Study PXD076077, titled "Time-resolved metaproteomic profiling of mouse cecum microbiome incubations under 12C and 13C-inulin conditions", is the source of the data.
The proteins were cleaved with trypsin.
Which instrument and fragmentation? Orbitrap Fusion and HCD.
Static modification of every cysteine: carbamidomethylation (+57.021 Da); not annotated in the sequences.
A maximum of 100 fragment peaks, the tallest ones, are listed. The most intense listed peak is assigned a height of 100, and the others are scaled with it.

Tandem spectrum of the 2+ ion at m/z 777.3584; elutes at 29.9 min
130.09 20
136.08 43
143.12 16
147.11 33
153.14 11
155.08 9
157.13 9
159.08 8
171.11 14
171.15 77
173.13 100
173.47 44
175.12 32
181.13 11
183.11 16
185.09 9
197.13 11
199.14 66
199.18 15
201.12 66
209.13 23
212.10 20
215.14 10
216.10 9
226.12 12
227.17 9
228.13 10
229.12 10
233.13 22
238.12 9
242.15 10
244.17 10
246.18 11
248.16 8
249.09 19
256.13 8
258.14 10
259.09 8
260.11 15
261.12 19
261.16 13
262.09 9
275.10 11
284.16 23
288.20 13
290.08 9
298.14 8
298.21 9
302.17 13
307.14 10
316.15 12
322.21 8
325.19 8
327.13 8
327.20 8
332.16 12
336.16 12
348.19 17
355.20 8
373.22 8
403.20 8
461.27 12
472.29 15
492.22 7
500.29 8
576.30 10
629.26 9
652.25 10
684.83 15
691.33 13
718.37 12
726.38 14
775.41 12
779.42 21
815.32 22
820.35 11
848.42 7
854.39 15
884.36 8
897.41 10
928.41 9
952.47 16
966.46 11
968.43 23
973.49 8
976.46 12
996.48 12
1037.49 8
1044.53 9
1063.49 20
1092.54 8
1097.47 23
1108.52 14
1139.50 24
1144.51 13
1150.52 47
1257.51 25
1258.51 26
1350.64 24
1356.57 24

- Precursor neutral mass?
  1552.702 Da, obtained as 2 × (m/z − 1.00728).

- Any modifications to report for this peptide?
  No reportable modification.

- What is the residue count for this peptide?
  It contains 13 residues.

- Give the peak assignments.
  a2 173.13 | b2 201.12 | Y immonium 136.08 | y1 147.11 | y9 1139.50 | y6 815.32 | y1-NH3 130.09 | b2-H2O 183.11 | internal TVD 316.15 | y5 652.25 | y2 307.14 | y7 928.41 | internal DPN 327.13 | internal TVD-H2O 298.14 | internal PNI 325.19 | y4 492.22

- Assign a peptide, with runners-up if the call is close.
  VTVDPNIYCGQCK
Probability correct: 0.98
Other possibilities: none found

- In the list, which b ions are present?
  b2.

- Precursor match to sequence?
  Calculated m/z 777.3580 implies an error of +0.5 ppm.

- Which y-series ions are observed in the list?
  y1, y2, y4, y5, y6, y7 and y9.